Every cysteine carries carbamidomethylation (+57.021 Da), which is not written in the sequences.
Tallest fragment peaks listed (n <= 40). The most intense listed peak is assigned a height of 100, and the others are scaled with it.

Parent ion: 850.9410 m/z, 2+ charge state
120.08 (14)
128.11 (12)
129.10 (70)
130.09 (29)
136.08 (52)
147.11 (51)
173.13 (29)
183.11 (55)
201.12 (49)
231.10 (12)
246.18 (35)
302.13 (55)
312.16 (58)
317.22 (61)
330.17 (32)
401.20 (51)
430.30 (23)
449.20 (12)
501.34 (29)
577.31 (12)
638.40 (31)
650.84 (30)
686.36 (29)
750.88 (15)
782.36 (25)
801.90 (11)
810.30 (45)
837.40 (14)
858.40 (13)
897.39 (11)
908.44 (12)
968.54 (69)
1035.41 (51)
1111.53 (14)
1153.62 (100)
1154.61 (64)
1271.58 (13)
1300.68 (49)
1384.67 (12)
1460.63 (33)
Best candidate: VTEAFGQGCLHAIAVK
Match probability: 99%
Modifications: only the fixed ones; Formula: C75H121N21O22S; Calculated monoisotopic mass: 1699.8716 Da; Explained intensity: 74%; Taxon: Nematostella vectensis; Order taken from the database: V1-T2, G6-Q7, G8-L10
Ion assignments:
immonium F 120.08
y1-H2O 129.10
y1-NH3 130.09
y1 147.11
a2 173.13
b2-H2O 183.11
b2 201.12
int TE 231.10
y2 246.18
int TEA 302.13
b3-H2O 312.16
y3 317.22
b3 330.17
b4 401.20
y4 430.30
int TEAF 449.20
y5 501.34
y11 2+ 577.31
y6 638.40
y12 2+ 650.84
y13 2+ 686.36
y14 2+ 750.88
y9 968.54
y11 1153.62
b12 1271.58
y12 1300.68
b13 1384.67

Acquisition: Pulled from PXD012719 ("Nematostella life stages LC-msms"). This sample is of Nematostella vectensis origin. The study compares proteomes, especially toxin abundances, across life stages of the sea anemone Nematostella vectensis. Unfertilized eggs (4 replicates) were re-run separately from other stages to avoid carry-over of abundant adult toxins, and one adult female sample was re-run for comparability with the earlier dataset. The digestion used trypsin. Fragmentation: HCD; instrument: Q Exactive.